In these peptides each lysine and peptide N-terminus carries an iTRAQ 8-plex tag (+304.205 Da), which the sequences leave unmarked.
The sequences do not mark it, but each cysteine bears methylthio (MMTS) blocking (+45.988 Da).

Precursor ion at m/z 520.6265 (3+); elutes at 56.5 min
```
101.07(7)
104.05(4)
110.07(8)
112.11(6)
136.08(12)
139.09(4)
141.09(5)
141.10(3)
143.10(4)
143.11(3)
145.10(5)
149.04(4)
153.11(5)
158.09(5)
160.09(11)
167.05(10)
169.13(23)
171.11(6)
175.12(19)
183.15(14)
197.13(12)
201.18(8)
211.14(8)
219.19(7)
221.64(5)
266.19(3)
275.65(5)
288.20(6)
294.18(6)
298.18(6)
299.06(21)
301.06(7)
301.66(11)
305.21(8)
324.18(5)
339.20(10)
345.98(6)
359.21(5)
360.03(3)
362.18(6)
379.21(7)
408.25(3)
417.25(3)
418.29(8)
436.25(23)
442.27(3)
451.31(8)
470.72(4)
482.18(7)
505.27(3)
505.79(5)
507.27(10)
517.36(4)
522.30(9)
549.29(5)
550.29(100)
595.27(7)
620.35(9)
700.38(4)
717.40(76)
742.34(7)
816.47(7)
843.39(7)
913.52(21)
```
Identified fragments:
  175.12 y1 +R
  379.21 y3 +FG
  507.27 y4 +Q
  620.35 y5 +L
  717.40 y6 +P
  359.21 y6(2+)
  816.47 y7 +V
  913.52 y8 +P
  505.79 y9(2+) +P
  436.25 b1 +M
  550.29 b2 +N
  158.09 y1-NH3
  362.18 y3-NH3
  700.38 y6-NH3
  408.25 a1
  522.30 a2
  169.13 int. PV-CO
  183.15 int. PL-CO
  197.13 int. PV
  211.14 int. PL
  294.18 int. PPV
  339.20 int. PLQ
  101.07 Q immonium
  104.05 M immonium
  305.21 intact tag
Candidates, best first: {"MNPPVPLQFGR": "99%"}
Mods: only the fixed ones | Intensity explained: 62% | Observed mass: 1558.858 Da

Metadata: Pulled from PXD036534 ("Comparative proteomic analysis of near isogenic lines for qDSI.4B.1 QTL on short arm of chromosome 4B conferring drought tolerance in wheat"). Organism of origin: Triticum aestivum. Recorded for this sample: strain: near-isogenic line pair qDSI.4B.1-8; material: flag leaf; time: 7 days after anthesis; fraction: 8. Digestion enzyme: trypsin. Measurements were performed with Q Exactive HF as the instrument.